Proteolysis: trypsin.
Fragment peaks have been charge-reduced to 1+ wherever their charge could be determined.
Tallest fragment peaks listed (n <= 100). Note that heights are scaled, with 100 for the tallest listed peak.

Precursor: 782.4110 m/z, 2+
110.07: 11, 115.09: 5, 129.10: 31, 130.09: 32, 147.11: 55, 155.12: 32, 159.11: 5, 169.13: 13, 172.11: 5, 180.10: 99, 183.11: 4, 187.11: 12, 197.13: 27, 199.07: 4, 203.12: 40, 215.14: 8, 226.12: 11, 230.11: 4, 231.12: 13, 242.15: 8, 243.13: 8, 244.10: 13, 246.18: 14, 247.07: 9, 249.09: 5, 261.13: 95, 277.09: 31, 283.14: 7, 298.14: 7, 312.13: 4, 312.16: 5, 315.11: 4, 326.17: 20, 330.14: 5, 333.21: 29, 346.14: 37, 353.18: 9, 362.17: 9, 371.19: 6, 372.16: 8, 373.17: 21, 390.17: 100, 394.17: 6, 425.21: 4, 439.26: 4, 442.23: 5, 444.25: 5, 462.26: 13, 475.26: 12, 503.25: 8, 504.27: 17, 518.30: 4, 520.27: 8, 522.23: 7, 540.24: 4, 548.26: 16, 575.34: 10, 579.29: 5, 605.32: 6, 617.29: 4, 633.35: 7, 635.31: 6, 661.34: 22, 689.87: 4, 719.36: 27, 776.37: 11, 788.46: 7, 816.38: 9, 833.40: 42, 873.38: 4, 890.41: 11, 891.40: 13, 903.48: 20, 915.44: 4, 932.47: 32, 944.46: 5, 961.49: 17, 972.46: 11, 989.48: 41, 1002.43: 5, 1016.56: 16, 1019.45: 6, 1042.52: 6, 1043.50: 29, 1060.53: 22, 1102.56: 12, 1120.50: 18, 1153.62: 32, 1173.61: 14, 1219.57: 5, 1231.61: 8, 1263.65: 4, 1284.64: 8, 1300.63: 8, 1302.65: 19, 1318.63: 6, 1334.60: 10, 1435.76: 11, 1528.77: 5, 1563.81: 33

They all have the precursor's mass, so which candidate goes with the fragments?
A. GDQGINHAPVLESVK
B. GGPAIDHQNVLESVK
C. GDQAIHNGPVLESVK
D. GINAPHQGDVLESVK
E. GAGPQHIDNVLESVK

E
The number of matched b and y ions is 10 for A, 13 for B, 11 for C, 10 for D and 20 for E.

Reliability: 0.99
Assignments:
- immonium H, 110.07
- y1-H2O, 129.10
- y1-NH3, 130.09
- y1, 147.11
- int. AGP, 226.12
- y2, 246.18
- b4, 283.14
- y3, 333.21
- b5-NH3, 394.17
- int. IDNV, 442.23
- y4-H2O, 444.25
- y4, 462.26
- a6, 520.27
- b6, 548.26
- y5, 575.34
- a7, 633.35
- b7, 661.34
- y12++, 689.87
- b8, 776.37
- y7, 788.46
- b9-NH3, 873.38
- b9, 890.41
- y8, 903.48
- a10, 961.49
- b10-NH3, 972.46
- b10, 989.48
- y9, 1016.56
- b11, 1102.56
- y10, 1153.62
- b12, 1231.61
- b13-H2O, 1300.63
- b13, 1318.63
- y13, 1435.76
- parent, 1563.81